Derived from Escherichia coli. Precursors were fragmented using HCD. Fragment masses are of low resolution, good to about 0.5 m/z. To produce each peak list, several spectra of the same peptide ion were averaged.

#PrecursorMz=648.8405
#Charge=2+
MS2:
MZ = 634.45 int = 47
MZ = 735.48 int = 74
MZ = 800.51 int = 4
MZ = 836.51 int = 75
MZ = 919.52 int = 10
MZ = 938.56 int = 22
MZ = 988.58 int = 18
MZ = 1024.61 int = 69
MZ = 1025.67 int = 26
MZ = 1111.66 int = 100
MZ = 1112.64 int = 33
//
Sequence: ANSSTTTAAEPL(+6)K
Confidence: good, 90%
Formula: C47[13C]6H91N15O22
Theoretical neutral mass: 1295.6664 Da
Intensity explained: 91%
Cleavages seen: 5 of 12
Source protein: Phosphate acetyltransferase (pta, P0A9M8)
Protein's organism: Escherichia coli
Stretches of unproven order: A1-N2, S4-T5, A8-K13
Peak assignments: 634.45 y6, 735.48 y7, 836.51 y8, 919.52 y9-H2O, 1024.61 y10, 1025.67 y10 isotope, 1111.66 y11, 1112.64 y11 isotope